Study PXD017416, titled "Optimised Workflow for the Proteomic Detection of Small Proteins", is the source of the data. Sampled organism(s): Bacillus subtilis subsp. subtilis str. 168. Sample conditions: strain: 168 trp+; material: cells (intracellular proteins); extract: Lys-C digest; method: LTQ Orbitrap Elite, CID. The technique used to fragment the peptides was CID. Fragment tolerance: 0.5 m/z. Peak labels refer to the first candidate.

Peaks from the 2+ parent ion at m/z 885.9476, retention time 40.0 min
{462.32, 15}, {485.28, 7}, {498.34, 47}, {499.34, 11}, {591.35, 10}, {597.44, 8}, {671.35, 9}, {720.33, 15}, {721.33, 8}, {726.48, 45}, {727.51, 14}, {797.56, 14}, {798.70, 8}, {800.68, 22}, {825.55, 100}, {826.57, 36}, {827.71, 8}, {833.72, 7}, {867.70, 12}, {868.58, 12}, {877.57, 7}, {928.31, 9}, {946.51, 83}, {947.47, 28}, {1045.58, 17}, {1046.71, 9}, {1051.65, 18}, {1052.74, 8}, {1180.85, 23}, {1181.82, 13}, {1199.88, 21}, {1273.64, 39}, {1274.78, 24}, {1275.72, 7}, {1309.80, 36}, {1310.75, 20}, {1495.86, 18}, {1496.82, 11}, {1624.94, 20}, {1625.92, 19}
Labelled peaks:
ion	m/z
y3 +WEK	462.32
y4 +E	591.35
y5 +E	720.33
y7 +PE	946.51
y8 +V	1045.58
y10 +VQ[+0.9840]	1273.64
b4	498.34
b5 +V	597.44
b6 +Q[+0.9840]	726.48
b7 +V	825.55
b9 +PE	1051.65
b10 +E	1180.85
b11 +E	1309.80
b12 +W	1495.86
b13 +E	1624.94
a7	797.56
b4 13C	499.34
y5 13C	721.33
b6 13C	727.51
b7 13C	826.57
y7 13C	947.47
y8 13C	1046.71
b9 13C	1052.74
b10 13C	1181.82
y10 13C	1274.78
b11 13C	1310.75
b12 13C	1496.82
b13 13C	1625.92
Likeliest peptide: RILDVQ[+0.9840]VPEEEWEK
Conf.: 99%
Matched intensity: 85%
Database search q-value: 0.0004
Species: Bacillus subtilis
Neutral mass: 1769.881 Da
Residues the ladder does not order: R1-D4, P8-E9